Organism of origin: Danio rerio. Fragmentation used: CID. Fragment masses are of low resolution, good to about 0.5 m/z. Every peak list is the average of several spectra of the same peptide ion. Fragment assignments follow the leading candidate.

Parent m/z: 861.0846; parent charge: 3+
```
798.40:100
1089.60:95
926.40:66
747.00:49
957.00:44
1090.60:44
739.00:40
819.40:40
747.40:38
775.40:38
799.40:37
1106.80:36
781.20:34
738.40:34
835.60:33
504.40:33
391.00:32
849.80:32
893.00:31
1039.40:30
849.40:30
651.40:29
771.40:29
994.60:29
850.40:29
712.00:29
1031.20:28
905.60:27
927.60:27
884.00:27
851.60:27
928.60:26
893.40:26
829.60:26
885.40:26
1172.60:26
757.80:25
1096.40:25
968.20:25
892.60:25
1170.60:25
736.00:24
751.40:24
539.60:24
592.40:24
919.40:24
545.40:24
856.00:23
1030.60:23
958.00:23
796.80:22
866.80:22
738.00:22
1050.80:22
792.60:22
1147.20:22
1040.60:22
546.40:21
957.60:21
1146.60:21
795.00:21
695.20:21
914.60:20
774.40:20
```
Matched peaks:
391.00  y3 +TDR
504.40  y4 +L
651.40  y5 +M[+15.9949]
798.40  y6 +F
926.40  y7 +Q
1089.60  y8 +Y
545.40  y8^2
739.00  y12^2
905.60  b8
747.00  b14^2
892.60  b16^2 +YQ
1039.40  b18^2 +FM[+15.9949]
1096.40  b19^2 +L
1146.60  b20^2 +T
799.40  y6 isotope
927.60  y7 isotope
1090.60  y8 isotope
Potential peptides:
  IEAPPHIFSISDNAYQFM[+15.9949]LTDR 0.99
Share of listed intensity explained: 36%
Bond coverage: 9 of 21